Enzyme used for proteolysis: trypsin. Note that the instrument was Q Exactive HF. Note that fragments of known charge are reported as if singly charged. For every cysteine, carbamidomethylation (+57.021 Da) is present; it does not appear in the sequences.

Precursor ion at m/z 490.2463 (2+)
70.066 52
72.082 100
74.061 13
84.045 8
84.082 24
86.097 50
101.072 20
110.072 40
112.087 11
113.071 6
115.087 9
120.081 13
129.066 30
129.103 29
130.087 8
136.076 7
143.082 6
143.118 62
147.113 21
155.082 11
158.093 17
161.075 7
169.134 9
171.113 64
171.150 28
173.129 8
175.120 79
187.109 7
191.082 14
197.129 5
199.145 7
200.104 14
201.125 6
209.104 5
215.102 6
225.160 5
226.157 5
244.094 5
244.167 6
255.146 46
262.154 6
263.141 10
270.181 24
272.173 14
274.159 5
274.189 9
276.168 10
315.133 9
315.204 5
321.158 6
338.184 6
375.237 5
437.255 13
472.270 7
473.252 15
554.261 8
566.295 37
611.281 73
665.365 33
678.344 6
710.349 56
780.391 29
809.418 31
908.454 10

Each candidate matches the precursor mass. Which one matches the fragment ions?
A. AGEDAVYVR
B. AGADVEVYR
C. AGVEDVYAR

B, i.e. AGADVEVYR.

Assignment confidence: 0.99
Peak assignments: 175.12 (y1); 338.18 (y2); 437.26 (y3); 566.30 (y4); 665.37 (y5); 780.39 (y6); 908.45 (y8); 129.07 (b2); 200.10 (b3); 315.13 (b4); 158.09 (y1-NH3); 321.16 (y2-NH3); 101.07 (a2); 244.09 (int. GAD); 72.08 (immonium V); 84.05 (immonium E-H2O); 112.09 (immonium R-NH3); 136.08 (immonium Y)